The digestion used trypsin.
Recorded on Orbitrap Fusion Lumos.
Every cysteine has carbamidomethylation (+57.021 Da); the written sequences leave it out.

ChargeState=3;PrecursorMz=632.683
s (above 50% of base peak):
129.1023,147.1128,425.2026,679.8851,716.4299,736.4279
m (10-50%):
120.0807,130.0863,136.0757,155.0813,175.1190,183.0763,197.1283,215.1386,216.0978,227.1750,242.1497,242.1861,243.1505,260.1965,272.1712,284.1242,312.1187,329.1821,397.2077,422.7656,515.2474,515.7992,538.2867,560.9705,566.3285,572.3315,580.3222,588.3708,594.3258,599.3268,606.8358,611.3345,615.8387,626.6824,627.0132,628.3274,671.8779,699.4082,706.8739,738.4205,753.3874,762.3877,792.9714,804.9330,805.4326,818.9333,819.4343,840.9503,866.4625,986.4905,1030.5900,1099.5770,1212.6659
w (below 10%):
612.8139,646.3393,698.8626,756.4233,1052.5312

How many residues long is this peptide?
Its length is 17 residues.

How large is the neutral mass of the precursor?
Multiplying (m/z − 1.00728) by 3 gives a neutral mass of 1895.027 Da.

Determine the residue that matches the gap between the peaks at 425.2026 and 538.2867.
A residue mass of 113.0841, that of leucine or isoleucine (L/I), matches the observed gap of 113.0841.

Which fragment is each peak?
mz,ion
736.4279,y13++
129.1023,y1-H2O
425.2026,b4
679.8851,y12++
716.4299,y6
147.1128,y1
397.2077,a4
615.8387,y11++
312.1187,b3
260.1965,y2
588.3708,y5
627.0132,precursor-NH3+++
866.4625,b8
792.9714,y14++
130.0863,y1-NH3
422.7656,y7++
538.2867,b5
626.6824,precursor-H2O+++
183.0763,b2
515.7992,y9++
329.1821,internal-KAE
242.1861,y2-H2O
819.4343,b15++ iso1
1212.6659,y11-H2O
1030.5900,y9
818.9333,b15++
284.1242,a3
699.4082,y6-NH3
155.0813,a2
216.0978,internal-QS
580.3222,y10++
606.8358,y11-H2O++
227.1750,internal-IL
753.3874,b14-H2O++
762.3877,b14++
242.1497,internal-QI
1052.5312,b10

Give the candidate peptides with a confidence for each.
[Gln->pyro-Glu]-QAEILKAEGEKQSQILK (firm)